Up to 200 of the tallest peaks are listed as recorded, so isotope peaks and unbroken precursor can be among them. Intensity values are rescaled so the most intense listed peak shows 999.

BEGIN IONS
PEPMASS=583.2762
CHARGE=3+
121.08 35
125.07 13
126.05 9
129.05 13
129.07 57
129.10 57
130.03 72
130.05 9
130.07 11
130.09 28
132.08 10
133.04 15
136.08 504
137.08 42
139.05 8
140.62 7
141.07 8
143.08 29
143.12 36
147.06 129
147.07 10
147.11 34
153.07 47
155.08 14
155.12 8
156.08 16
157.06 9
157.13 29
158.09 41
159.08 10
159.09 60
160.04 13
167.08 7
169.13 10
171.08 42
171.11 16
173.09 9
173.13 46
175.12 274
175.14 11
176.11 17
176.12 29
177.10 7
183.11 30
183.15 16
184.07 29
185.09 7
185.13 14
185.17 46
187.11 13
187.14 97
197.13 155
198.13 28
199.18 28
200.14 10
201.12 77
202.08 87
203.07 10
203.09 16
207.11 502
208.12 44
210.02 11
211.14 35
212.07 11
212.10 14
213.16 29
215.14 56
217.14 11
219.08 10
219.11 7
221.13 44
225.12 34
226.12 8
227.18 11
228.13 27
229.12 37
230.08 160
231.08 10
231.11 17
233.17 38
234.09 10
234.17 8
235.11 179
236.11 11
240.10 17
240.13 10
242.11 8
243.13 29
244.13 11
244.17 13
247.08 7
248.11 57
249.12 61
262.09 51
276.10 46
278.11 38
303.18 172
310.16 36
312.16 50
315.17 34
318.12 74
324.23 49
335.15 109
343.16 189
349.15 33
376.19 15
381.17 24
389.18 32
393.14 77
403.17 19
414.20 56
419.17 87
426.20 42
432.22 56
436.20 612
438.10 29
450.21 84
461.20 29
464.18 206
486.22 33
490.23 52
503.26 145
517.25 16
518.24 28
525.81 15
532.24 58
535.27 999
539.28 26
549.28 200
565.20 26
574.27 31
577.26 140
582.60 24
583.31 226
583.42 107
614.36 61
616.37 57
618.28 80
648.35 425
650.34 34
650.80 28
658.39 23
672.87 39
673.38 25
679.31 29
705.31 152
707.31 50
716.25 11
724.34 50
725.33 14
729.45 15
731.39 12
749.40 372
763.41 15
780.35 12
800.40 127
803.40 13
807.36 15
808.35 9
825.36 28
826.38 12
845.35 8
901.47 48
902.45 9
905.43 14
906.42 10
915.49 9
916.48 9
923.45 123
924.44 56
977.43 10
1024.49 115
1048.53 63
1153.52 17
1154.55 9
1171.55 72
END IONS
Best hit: AYNDIFTC[Propionamide]TLVTC[Carbamidomethyl]R 0.90
Molecular formula: C75H118N20O24S2; Calculated mass: 1746.8069 Da; Precursor mass error: -0.1 ppm; Intensity explained: 62%; Bond coverage: 12 of 13; From protein: Biotin carboxylase (SMACR_09567, A0A8S8ZG96); Measured neutral mass: 1746.807 Da; Order taken from the database: A1-Y2
Ion assignments:
133.04: immonium C(cam)
136.08: immonium Y
137.08: immonium Y isotope
158.09: y1-NH3
173.13: int(VT-CO)
175.12: y1
176.12: y1 isotope
183.11: int(VT-H2O)
185.17: int(LV-CO)
187.14: int(TL-CO)
197.13: int(TL-H2O)
198.13: int(TL-H2O) isotope
201.12: int(VT)
202.08: int(ND-CO)
203.09: int(ND-CO) isotope
207.11: a2
208.12: a2 isotope
213.16: int(LV)
215.14: int(TL)
221.13: int(FT-CO)
229.12: int(DI)
230.08: int(ND)
231.08: int(ND) isotope
231.11: int(FT-H2O)
234.09: int(TC[Carbamidomethyl]-CO)
235.11: b2
236.11: b2 isotope
248.11: int(TC[Propionamide]-CO)
249.12: int(FT)
262.09: int(TC[Carbamidomethyl])
276.10: int(TC[Propionamide])
278.11: int(YN)
318.12: y2-NH3
335.15: y2
343.16: int(NDI)
349.15: b3
376.19: int(DIF)
393.14: int(YND)
419.17: y3-NH3
436.20: y3
464.18: b4
490.23: int(NDIF)
517.25: y4-H2O
518.24: y4-NH3
535.27: y4
577.26: b5
648.35: y5
707.31: b6-NH3
724.34: b6
731.39: y6-H2O
749.40: y6
808.35: b7-NH3
905.43: y7-H2O
906.42: y7-NH3
923.45: y7
1024.49: y8

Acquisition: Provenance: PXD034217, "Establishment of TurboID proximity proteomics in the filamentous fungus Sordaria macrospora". Biological source: Sordaria macrospora. Experimental condition: material: mycelium; medium: Sordaria Westergaard's medium with 50 nM biotin and 40 mg/L arginine; time: 4 days growth; treatment: biotin boost 10 µM, 30 min; extract: biotin affinity purification (Strep-Tactin). Proteins were subjected to digestion with trypsin. Acquisition instrument: Q Exactive HF. Multiply charged fragments may be listed at their singly charged m/z, since the data were charge-deconvoluted.